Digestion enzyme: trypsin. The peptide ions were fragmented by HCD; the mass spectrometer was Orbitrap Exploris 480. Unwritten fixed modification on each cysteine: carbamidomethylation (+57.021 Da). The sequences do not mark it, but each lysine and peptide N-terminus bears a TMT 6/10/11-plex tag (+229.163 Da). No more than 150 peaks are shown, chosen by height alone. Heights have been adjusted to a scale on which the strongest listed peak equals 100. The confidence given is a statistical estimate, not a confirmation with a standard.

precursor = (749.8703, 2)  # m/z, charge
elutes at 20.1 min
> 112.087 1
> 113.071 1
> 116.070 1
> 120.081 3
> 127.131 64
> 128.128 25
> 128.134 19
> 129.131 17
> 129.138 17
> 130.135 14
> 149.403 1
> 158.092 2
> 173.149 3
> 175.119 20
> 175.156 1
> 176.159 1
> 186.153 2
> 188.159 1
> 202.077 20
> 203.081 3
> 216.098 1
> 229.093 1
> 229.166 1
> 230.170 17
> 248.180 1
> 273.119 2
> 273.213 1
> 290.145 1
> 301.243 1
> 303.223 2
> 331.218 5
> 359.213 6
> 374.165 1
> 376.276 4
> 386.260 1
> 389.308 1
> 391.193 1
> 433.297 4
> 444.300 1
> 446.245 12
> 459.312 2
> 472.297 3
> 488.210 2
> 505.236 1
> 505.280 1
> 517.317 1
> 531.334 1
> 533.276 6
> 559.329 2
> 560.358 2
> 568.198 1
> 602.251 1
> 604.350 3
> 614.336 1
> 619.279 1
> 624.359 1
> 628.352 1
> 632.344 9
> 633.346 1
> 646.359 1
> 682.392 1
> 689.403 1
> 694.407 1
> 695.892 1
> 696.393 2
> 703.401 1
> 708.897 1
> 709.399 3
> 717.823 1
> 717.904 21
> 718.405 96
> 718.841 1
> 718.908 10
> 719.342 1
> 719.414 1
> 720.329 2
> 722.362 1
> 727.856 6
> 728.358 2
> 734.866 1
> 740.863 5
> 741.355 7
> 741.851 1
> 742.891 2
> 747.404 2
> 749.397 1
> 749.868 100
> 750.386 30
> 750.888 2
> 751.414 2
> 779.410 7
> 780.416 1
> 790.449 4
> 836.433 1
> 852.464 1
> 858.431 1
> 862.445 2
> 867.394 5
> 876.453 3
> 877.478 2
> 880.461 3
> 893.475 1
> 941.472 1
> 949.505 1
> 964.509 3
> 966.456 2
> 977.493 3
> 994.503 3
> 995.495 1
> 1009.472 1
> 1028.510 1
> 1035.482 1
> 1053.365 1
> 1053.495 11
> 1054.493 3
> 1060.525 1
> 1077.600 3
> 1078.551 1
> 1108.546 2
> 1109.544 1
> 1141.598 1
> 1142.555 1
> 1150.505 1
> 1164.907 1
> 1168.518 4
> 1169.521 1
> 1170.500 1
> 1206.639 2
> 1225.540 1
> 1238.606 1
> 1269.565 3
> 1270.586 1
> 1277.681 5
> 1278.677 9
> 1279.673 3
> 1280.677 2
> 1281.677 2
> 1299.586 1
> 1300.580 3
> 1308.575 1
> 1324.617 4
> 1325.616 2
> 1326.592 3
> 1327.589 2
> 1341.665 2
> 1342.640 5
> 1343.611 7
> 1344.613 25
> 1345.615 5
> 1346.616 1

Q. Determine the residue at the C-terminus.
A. Arginine (R)

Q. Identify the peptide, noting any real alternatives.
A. TDSVFTNNTDR - confident, 99%

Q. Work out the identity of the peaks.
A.
* 749.868 = parent^2
* 127.131 = tag reporter
* 128.128 = tag reporter
* 175.119 = y1
* 128.134 = tag reporter
* 129.138 = tag reporter
* 129.131 = tag reporter
* 230.170 = cleaved tag
* 130.135 = tag reporter
* 446.245 = b2
* 1053.495 = y9
* 632.344 = b4
* 779.410 = b5
* 741.355 = parent-NH3^2
* 533.276 = b3
* 740.863 = parent-H2O^2
* 867.394 = y7
* 331.218 = b1
* 1324.617 = b10
* 1168.518 = y10
* 1054.493 = y9 M+1
* 604.350 = a4
* 994.503 = b7
* 880.461 = b6
* 120.081 = immonium F
* 158.092 = y1-NH3
* 720.329 = y6
* 1108.546 = b8
* 966.456 = y8
* 862.445 = b6-H2O
* 1325.616 = b10 M+1
* 751.414 = a5
* 303.223 = a1
* 488.210 = y4-NH3
* 273.119 = y2-NH3
* 619.279 = y5
* 602.251 = y5-NH3
* 112.087 = immonium R-NH3
* 614.336 = b4-H2O
* 633.346 = b4 M+1
* 1169.521 = y10 M+1
* 741.851 = parent-NH3^2 M+1
* 391.193 = y3
* 505.236 = y4
* 505.280 = a3
* 1035.482 = y9-H2O
* 374.165 = y3-NH3
* 1150.505 = y10-H2O
* 780.416 = b5 M+1
* 852.464 = a6
* 1109.544 = b8 M+1
* 290.145 = y2

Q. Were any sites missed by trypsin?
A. None were missed.

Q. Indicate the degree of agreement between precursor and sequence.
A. Theoretical m/z 749.8704; mass error -0.1 ppm.